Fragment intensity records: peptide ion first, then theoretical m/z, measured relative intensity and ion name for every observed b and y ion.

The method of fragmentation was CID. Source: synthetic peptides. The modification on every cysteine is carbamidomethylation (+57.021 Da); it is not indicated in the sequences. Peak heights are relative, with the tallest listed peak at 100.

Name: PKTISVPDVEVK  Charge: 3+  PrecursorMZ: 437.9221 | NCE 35
[147.11,1] (y1),
[188.12,1] (y3(2+)),
[226.15,1] (b2),
[237.65,1] (y4(2+)),
[246.18,8] (y2),
[264.16,1] (b5(2+)),
[313.70,13] (b6(2+)),
[327.20,1] (b3),
[343.69,100] (y6(2+)),
[362.22,1] (b7(2+)),
[375.22,1] (y3),
[393.22,2] (y7(2+)),
[419.74,2] (b8(2+)),
[469.27,1] (b9(2+)),
[474.29,2] (y4),
[493.28,1] (y9(2+)),
[527.32,1] (b5),
[533.79,6] (b10(2+)),
[583.33,1] (b11(2+)),
[589.32,3] (y5),
[607.85,1] (y11(2+)),
[626.39,31] (b6),
[686.37,34] (y6),
[723.44,1] (b7),
[785.44,1] (y7),
[838.47,1] (b8),
[872.47,1] (y8),
[937.54,1] (b9),
[1066.58,1] (b10)

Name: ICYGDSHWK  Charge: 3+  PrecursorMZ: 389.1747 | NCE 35
[147.11,2] (y1),
[167.10,1] (y2(2+)),
[235.63,2] (y3(2+)),
[274.12,17] (b2),
[279.15,47] (y4(2+)),
[333.19,7] (y2),
[365.17,7] (y6(2+)),
[417.17,3] (b7(2+)),
[437.19,6] (b3),
[446.70,100] (y7(2+)),
[470.25,1] (y3),
[494.21,1] (b4),
[510.21,1] (b8(2+)),
[526.72,88] (y8(2+)),
[557.28,2] (y4),
[609.23,10] (b5),
[672.31,1] (y5),
[696.27,1] (b6),
[729.33,5] (y6),
[833.32,1] (b7),
[892.39,1] (y7)

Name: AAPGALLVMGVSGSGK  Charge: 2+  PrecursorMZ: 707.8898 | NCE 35
[204.13,1] (y2),
[240.13,1] (b3),
[291.17,2] (y3),
[297.16,1] (b4),
[348.19,7] (y4),
[368.19,2] (b5),
[411.21,1] (y9(2+)),
[435.22,8] (y5),
[481.28,4] (b6),
[524.30,1] (y11(2+)),
[534.29,5] (y6),
[588.33,1] (y13(2+)),
[591.31,22] (y7),
[594.36,9] (b7),
[636.85,100] (y14(2+)),
[672.37,5] (y15(2+)),
[693.43,11] (b8),
[722.35,13] (y8),
[821.42,13] (y9),
[824.47,18] (b9),
[881.49,5] (b10),
[934.50,8] (y10),
[980.56,8] (b11),
[1047.59,4] (y11),
[1067.59,9] (b12),
[1118.62,1] (y12),
[1124.61,1] (b13),
[1175.65,1] (y13),
[1211.65,3] (b14),
[1268.67,1] (b15),
[1272.70,1] (y14),
[1343.74,1] (y15)

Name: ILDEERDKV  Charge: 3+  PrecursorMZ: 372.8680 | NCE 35
[118.09,1] (y1),
[123.59,1] (y2(2+)),
[181.11,1] (y3(2+)),
[227.18,10] (b2),
[246.18,1] (y2),
[259.16,1] (y4(2+)),
[323.68,7] (y5(2+)),
[342.20,1] (b3),
[361.21,1] (y3),
[388.20,5] (y6(2+)),
[436.21,1] (b7(2+)),
[445.71,100] (y7(2+)),
[471.24,1] (b4),
[500.26,3] (b8(2+)),
[502.26,64] (y8(2+)),
[517.31,1] (y4),
[600.29,1] (b5),
[646.35,1] (y5),
[756.39,1] (b6),
[775.39,1] (y6),
[871.42,1] (b7),
[890.42,1] (y7)

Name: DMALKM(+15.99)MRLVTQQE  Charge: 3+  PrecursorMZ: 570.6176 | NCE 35
[247.07,6] (b2),
[276.12,5] (y2),
[280.15,2] (b5(2+)),
[318.11,1] (b3),
[353.67,13] (b6(2+)),
[404.18,3] (y3),
[419.19,4] (b7(2+)),
[431.20,3] (b4),
[437.24,4] (y7(2+)),
[497.24,48] (b8(2+)),
[502.76,10] (y8(2+)),
[505.23,17] (y4),
[559.29,76] (b5),
[603.31,7] (b10(2+)),
[604.29,30] (y5),
[640.33,16] (y10(2+)),
[706.33,47] (b6),
[717.38,55] (y6),
[717.87,55] (b12(2+)),
[732.39,38] (y12(2+)),
[781.90,100] (b13(2+)),
[797.91,4] (y13(2+)),
[837.37,3] (b7),
[873.48,1] (y7),
[993.47,11] (b8),
[1004.52,1] (y8),
[1151.55,1] (y9),
[1205.62,1] (b10)